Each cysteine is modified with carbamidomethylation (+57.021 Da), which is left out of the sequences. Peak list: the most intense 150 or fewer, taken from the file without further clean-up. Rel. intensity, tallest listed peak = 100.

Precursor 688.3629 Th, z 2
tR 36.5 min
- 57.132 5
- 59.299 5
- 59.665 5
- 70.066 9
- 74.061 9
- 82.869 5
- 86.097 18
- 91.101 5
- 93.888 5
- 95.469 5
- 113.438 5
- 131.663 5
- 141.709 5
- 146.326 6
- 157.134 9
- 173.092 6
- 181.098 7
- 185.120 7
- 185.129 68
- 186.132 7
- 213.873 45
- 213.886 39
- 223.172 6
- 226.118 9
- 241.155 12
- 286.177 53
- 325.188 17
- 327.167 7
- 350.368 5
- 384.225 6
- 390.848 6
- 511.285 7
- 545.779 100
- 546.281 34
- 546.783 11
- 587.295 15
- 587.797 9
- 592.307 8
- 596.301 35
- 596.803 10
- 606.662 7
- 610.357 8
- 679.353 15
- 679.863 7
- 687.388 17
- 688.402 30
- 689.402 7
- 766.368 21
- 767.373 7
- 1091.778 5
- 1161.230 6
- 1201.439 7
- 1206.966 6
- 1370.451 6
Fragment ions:
Imm-P: 70.066
Imm-T: 74.061
Imm-L/I: 86.097
a2: 157.134
int. AT: 173.092
b2: 185.129
b2 isotope: 186.132
int. PGA: 226.118
b3: 286.177
int. PGAV: 325.188
int. ATPG: 327.167
b6: 511.285
y12^2: 545.779
y12^2 isotope: 546.281
y12^2 2nd isotope: 546.783
y13-H2O^2: 587.295
y13-H2O^2 isotope: 587.797
y6: 592.307
y13^2: 596.301
y13^2 isotope: 596.803
b7: 610.357
p-H2O^2: 679.353
y8: 766.368
y8 isotope: 767.373
Call: IATPGAVSSGTTSAR (90%)
Modified residues: none
Precursor error: +0.7 ppm
Matched intensity: 63%
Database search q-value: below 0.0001
Protein's organism: Cryptococcus neoformans
Order not shown by the fragments: I1-A2, P4-A6, G10-R15

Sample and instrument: The sample was prepared from Cryptococcus neoformans VNI. Sample details: strain: clinical isolate 2807 (VNI); material: cytoplasmic protein extract of yeast cells; medium: minimal medium. Cleaved with trypsin. The experiment used Q Exactive HF as its mass spectrometer.